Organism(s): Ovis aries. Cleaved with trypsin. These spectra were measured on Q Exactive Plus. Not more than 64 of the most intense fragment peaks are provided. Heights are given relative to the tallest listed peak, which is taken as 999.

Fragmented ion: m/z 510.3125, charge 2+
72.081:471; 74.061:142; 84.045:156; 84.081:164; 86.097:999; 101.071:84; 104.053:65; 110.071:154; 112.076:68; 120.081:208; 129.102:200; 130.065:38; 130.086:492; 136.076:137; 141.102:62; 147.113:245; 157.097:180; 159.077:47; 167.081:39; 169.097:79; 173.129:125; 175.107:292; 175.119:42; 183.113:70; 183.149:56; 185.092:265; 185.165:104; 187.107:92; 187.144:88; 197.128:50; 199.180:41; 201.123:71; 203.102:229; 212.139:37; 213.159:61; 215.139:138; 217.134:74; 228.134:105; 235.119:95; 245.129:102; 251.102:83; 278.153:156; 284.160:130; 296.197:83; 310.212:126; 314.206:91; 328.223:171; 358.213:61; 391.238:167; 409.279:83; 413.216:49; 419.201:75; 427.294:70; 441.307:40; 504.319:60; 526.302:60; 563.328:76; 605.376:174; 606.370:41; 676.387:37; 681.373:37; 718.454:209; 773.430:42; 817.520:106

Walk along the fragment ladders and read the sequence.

Precursor m/z 510.3125, charge 2+, neutral mass 1018.610 Da.

The y series is read from the C-terminus and starts from water plus a proton (19.018):
y1 147.113: +128.095 = K
y2 278.153: +131.040 = M
y3 391.238: +113.085 = L/I
y4 504.319: +113.081 = L/I
y6 718.454: +214.135 = tentatively L/I + T, order unknown
y7 817.520: +99.066 = V
Taking the last y ion from MH+ leaves 202.10 = a gap consistent with T + T

These singly charged ions give only part of the sequence: <202.10>V<214.135>LLMK. Any L could be I.

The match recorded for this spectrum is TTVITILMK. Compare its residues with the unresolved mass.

202.10: TT, 202.095 by calculation
214.135: IT, 214.132 by calculation
The peptide's calculated mass is 1018.610 Da.

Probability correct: 0.99
Peaks accounted for: imm(L/I) at 86.10, y1-NH3+ at 130.09, imm(V) at 72.08, a2+ at 175.11, b2-H2O+ at 185.09, y1+ at 147.11, b2+ at 203.10, y6+ at 718.45, y1-H2O+ at 129.10, int(ITI) at 328.22, y3+ at 391.24, imm(K-NH3) at 84.08, y2+ at 278.15, a1+ at 74.06, int(IT) at 215.14, b3-H2O+ at 284.16, int(ITI-H2O) at 310.21, int(TV-CO) at 173.13, y7+ at 817.52, int(VI-CO) at 185.17, int(TVI) at 314.21, int(IT-CO) at 187.14, int(TVI-H2O) at 296.20, int(TV) at 201.12, int(TV-H2O) at 183.11, int(VITI) at 427.29, imm(M) at 104.05, int(VI) at 213.16, int(ILM) at 358.21, y4+ at 504.32, int(IT-H2O) at 197.13, int(ITIL) at 441.31